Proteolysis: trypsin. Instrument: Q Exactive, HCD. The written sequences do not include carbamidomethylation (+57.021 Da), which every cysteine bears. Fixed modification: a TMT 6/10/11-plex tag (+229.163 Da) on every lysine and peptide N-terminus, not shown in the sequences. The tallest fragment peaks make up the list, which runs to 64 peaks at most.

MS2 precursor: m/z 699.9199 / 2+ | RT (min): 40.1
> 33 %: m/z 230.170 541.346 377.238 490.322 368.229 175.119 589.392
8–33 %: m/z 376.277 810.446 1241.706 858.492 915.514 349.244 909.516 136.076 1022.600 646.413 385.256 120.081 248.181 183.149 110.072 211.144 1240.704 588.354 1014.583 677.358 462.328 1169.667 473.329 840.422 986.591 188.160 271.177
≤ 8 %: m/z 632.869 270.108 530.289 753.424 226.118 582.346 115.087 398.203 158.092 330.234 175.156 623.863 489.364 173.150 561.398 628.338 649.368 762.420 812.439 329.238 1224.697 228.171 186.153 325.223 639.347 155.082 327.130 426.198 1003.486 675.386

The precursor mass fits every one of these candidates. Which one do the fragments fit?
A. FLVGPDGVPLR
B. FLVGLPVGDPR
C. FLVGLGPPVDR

Choose A, FLVGPDGVPLR.

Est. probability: 0.99
Fragment annotation:
* 120.081 = Imm-F
* 155.082 = int(GP)
* 158.092 = y1-NH3
* 175.119 = y1
* 183.149 = int(PL-CO)
* 211.144 = int(PL)
* 230.170 = tag ion
* 270.108 = int(GPD)
* 271.177 = y5^2+
* 327.130 = int(GPDG)
* 349.244 = a1
* 368.229 = y3-NH3
* 377.238 = b1
* 385.256 = y3
* 462.328 = a2
* 490.322 = b2
* 541.346 = y5
* 561.398 = a3
* 589.392 = b3
* 639.347 = y6-NH3
* 646.413 = b4
* 753.424 = y7
* 810.446 = y8
* 858.492 = b6
* 909.516 = y9
* 915.514 = b7
* 986.591 = a8
* 1014.583 = b8
* 1022.600 = y10